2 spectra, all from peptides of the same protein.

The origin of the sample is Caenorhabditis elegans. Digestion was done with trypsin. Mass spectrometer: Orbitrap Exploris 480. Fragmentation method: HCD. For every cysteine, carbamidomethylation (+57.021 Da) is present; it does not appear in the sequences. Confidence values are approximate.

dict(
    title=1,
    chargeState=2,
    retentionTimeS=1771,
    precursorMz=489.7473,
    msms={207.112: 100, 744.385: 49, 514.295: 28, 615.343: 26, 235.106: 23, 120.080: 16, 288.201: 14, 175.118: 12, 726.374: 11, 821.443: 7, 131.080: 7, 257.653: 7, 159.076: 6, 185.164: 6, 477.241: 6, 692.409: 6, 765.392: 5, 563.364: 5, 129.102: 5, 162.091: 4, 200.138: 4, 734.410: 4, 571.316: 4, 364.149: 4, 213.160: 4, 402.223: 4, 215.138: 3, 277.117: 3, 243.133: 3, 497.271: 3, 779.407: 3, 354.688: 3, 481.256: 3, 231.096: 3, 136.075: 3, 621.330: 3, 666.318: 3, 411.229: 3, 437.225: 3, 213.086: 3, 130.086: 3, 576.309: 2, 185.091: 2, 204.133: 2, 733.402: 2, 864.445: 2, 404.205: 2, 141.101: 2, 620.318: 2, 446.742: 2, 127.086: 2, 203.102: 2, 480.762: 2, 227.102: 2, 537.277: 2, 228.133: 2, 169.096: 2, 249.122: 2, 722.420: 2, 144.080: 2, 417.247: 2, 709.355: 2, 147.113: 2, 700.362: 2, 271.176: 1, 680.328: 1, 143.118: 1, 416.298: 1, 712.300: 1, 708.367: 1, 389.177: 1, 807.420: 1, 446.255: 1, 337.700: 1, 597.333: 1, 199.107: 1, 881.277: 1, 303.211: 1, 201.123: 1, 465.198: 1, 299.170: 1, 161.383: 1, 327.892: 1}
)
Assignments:
| m/z | ion |
|---|---|
| 175.118 | y1+ |
| 288.201 | y2+ |
| 417.247 | y3+ |
| 514.295 | y4+ |
| 257.653 | y4++ |
| 615.343 | y5+ |
| 744.385 | y6+ |
| 235.106 | b2+ |
| 364.149 | b3+ |
| 465.198 | b4+ |
| 271.176 | y2-NH3+ |
| 497.271 | y4-NH3+ |
| 597.333 | y5-H2O+ |
| 299.170 | y5-H2O++ |
| 726.374 | y6-H2O+ |
| 437.225 | y7-H2O++ |
| 207.112 | a2+ |
| 199.107 | internal TP |
| 203.102 | internal ET-CO |
| 213.086 | internal ET-H2O |
| 215.138 | internal EI-CO |
| 227.102 | internal PE |
| 231.096 | internal ET |
| 243.133 | internal EI |
| 249.122 | internal FE-CO |
| 277.117 | internal FE |
| 120.080 | imm F |
Best hit: SFETPEIR 99%

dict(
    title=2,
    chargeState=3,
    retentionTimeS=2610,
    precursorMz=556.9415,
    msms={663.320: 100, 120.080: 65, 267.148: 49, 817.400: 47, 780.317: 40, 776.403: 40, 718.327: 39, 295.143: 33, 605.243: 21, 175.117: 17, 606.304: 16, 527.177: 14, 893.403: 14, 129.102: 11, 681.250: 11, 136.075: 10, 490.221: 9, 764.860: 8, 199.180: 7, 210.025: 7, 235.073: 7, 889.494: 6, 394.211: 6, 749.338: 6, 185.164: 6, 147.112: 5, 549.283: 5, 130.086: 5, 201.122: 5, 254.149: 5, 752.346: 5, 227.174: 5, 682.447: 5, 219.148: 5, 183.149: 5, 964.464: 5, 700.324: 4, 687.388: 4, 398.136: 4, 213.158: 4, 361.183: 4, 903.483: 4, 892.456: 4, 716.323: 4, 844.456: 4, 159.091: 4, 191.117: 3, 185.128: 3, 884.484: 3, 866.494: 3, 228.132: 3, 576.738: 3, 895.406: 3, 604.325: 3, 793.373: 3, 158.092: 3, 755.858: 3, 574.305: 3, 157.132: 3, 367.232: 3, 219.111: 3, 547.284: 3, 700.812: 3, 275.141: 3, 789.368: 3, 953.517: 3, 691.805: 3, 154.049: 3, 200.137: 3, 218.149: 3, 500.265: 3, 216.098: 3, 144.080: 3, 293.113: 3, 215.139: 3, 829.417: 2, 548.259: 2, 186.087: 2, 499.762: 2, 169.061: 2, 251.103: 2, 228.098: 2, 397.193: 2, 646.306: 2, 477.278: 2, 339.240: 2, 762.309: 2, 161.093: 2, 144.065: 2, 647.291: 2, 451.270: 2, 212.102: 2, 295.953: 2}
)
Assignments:
| m/z | ion |
|---|---|
| 175.117 | y1+ |
| 549.283 | y4+ |
| 275.141 | y4++ |
| 606.304 | y5+ |
| 663.320 | y6+ |
| 776.403 | y7+ |
| 889.494 | y8+ |
| 235.073 | b2+ |
| 398.136 | b3+ |
| 527.177 | b4+ |
| 681.250 | b6+ |
| 780.317 | b7+ |
| 893.403 | b8+ |
| 158.092 | y1-NH3+ |
| 295.143 | y5-NH3++ |
| 716.323 | b7-CH4SO+ |
| 762.309 | b7-H2O+ |
| 185.164 | internal VI-CO |
| 199.180 | internal IL-CO |
| 213.158 | internal VI |
| 215.139 | internal TL |
| 227.174 | internal IL |
| 228.132 | internal LGG |
| 254.149 | internal PGV |
| 293.113 | internal YE |
| 367.232 | internal PGVI |
| 136.075 | imm Y |
Best hit: SM[+15.9949]YEPGVILGGCTLR 99%

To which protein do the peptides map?
Protein kinase domain-containing protein (CELE_F52B5.2, Q20643).

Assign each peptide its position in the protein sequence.
SMYEPGVILGGCTLR (7-21), SFETPEIR (80-87).

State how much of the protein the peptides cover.
8%, that is 23 of 301 residues.